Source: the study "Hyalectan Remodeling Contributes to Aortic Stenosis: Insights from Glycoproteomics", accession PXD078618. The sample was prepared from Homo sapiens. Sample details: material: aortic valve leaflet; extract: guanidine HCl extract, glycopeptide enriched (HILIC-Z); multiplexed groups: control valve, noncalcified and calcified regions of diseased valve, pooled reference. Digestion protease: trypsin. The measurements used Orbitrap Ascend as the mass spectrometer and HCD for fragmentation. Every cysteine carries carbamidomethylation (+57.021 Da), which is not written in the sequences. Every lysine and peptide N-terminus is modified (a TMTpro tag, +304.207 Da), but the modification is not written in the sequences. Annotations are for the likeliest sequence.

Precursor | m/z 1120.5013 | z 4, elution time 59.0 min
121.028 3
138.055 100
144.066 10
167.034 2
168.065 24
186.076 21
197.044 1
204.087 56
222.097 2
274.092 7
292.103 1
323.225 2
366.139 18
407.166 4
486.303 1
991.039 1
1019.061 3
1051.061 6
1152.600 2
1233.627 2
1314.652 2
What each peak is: nothing assigned
What it could be: no peptide assigned
Observed mass: 4477.976 Da